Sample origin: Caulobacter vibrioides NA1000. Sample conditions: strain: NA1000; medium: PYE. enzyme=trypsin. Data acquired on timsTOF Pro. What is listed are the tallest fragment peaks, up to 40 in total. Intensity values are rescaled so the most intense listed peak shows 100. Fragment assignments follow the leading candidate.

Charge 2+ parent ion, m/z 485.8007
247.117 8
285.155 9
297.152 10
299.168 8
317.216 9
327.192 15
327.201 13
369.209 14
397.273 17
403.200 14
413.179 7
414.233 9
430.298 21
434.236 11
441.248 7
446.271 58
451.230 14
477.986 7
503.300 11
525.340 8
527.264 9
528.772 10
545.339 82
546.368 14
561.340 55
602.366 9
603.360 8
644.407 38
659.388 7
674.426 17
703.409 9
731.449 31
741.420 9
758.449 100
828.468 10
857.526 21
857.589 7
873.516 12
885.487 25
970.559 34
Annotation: 446.27 y4 | 545.34 y5 +V | 644.41 y6 +V | 758.45 y7 +N | 857.53 y8 +V | 327.20 b3 +LVN | 525.34 b5 +VV | 741.42 y7-NH3 | 414.23 int NVVT
Match: LVNVVTLGR
How sure: very strong, 99%
Monoisotopic mass: 969.5971 Da
Precursor mass error: -10.6 ppm
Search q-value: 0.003
From protein: Glycosyltransferase (CCNA_00466, A0A0H3C5G9)
Organism: Caulobacter vibrioides
Termini: one end was not made by the enzyme